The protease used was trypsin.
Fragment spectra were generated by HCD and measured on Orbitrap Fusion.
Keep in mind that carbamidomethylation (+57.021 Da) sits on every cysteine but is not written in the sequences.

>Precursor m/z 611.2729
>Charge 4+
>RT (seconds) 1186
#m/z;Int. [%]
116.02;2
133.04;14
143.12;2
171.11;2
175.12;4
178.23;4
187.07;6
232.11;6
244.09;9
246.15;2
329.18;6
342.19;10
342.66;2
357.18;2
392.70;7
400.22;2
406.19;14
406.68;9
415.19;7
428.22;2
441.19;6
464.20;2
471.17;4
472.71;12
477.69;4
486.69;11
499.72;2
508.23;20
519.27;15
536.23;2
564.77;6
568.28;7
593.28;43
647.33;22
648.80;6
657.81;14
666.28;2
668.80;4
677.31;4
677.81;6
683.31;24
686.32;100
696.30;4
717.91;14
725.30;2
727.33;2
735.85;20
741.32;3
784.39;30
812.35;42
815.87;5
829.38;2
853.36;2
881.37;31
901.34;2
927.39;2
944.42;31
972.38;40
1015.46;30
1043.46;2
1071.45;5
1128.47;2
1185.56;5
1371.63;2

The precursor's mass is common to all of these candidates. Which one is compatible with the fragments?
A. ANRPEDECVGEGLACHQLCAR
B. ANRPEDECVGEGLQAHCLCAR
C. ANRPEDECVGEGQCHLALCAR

(A)
Compare the matched b and y ions: 29 for A, 24 for B and 22 for C.

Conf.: 99%
Interpreted peaks:
m/z 133.04: immonium C(cam)
m/z 143.12: internal-GL-CO
m/z 171.11: internal-GL
m/z 175.12: y1
m/z 187.07: internal-GE
m/z 244.09: internal-GEG
m/z 246.15: y2
m/z 342.19: b3
m/z 357.18: internal-GEGL
m/z 392.70: y6^2
m/z 406.19: y3
m/z 406.68: b7^2
m/z 464.20: y7-NH3^2
m/z 471.17: internal-PEDE
m/z 472.71: y7^2
m/z 477.69: b8-H2O^2
m/z 486.69: b8^2
m/z 499.72: y8-NH3^2
m/z 508.23: y8^2
m/z 519.27: y4
m/z 536.23: b9^2
m/z 564.77: y9^2
m/z 568.28: b5
m/z 593.28: y10^2
m/z 647.33: y5
m/z 648.80: y11-H2O^2
m/z 657.81: y11^2
m/z 666.28: b6-NH3
m/z 677.31: y12-H2O^2
m/z 677.81: y12-NH3^2
m/z 683.31: b6
m/z 686.32: y12^2
m/z 727.33: y13-NH3^2
m/z 735.85: y13^2
m/z 741.32: b14-NH3^2
m/z 784.39: y6
m/z 812.35: b7
m/z 815.87: y14^2
m/z 927.39: y7-NH3
m/z 944.42: y7
m/z 972.38: b8
m/z 1015.46: y8
m/z 1043.46: a9
m/z 1071.45: b9
m/z 1128.47: b10
m/z 1185.56: y10
m/z 1371.63: y12